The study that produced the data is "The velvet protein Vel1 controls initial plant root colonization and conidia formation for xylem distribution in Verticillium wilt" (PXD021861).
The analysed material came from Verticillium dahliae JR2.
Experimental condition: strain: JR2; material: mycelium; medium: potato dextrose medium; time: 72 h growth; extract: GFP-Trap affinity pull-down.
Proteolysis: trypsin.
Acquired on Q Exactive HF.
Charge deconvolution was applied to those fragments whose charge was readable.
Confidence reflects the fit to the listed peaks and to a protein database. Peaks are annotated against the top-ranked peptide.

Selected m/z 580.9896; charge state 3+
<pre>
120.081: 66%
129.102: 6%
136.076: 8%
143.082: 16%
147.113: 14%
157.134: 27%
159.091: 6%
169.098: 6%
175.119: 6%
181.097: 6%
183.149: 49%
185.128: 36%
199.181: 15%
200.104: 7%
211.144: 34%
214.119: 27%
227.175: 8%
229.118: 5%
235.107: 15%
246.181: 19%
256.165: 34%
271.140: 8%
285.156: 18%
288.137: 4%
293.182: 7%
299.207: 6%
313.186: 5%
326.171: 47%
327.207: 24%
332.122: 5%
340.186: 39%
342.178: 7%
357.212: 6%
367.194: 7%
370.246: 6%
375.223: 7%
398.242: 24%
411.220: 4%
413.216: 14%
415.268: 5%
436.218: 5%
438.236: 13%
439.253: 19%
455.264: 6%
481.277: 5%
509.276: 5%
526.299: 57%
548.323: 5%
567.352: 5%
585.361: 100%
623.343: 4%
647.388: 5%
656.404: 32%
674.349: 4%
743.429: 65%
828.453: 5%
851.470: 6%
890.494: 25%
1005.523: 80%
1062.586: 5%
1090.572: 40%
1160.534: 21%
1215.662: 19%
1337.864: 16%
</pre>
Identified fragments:
- immonium F, 120.08
- y1-H2O, 129.10
- int. AA, 143.08
- y1, 147.11
- a2, 157.13
- int. AP, 169.10
- int. PL-CO, 183.15
- b2, 185.13
- int. AQ, 200.10
- int. PL, 211.14
- int. AAA, 214.12
- int. LD, 229.12
- int. FS, 235.11
- y2, 246.18
- b3, 256.17
- int. AAQ, 271.14
- int. AAAA, 285.16
- y5²⁺, 293.18
- a4, 299.21
- int. PLD, 326.17
- b4, 327.21
- int. PLE, 340.19
- int. AAAQ, 342.18
- y3-H2O, 357.21
- a5, 370.25
- y3, 375.22
- b5, 398.24
- int. PLEV, 439.25
- b6-NH3, 509.28
- b6, 526.30
- y5-H2O, 567.35
- y5, 585.36
- b7, 623.34
- y6, 656.40
- y7, 743.43
- b9, 851.47
- y8, 890.49
- y9, 1005.52
- y11, 1215.66
Peptide matches:
#1 LAAAAQPLDFSAPLEVK	99%
PTMs: none
Error: +0.7 ppm
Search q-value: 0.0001
Protein match: Eukaryotic translation initiation factor 3 subunit L (BJF96_g1567, A0A2J8ESZ6)
Residues: 58-74
Taxon: Verticillium dahliae
Observed mass: 1739.947 Da
Stretches of unproven order: L1-A2, P13-L14